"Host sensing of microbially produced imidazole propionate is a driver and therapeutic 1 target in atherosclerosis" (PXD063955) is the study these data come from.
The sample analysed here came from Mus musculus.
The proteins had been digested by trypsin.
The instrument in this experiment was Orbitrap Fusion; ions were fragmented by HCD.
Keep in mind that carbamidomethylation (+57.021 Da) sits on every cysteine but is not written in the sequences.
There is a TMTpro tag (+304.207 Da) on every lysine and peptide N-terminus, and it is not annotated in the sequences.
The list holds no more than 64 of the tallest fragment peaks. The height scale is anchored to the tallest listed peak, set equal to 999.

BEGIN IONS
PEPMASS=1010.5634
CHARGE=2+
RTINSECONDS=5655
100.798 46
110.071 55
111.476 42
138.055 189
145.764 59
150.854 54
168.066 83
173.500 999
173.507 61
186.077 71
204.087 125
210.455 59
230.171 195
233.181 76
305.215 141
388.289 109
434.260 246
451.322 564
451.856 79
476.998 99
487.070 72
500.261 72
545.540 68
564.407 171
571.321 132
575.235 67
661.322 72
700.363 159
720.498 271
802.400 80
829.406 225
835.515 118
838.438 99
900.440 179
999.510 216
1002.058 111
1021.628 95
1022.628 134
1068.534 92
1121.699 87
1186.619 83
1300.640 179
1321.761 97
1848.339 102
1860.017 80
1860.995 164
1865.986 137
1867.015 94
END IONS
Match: EHEEAVSVDGVLK (confidence 0.99)
Matched intensity: 43%
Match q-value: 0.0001
Protein: S-methyl-5'-thioadenosine phosphorylase (Mtap, Q9CQ65)
Location: 226-238
Protein's organism: Mus musculus
Ions assigned:
110.07 → Imm-H
305.22 → intact tag
434.26 → b(1)
451.32 → y(1)
500.26 → b(6)^2+
564.41 → y(2)
571.32 → b(2)
700.36 → b(3)
720.50 → y(4)
829.41 → b(4)
900.44 → b(5)
999.51 → b(6)
1002.06 → parent-NH3^2+
1021.63 → y(7)
1068.53 → b(7)-H2O
1300.64 → b(9)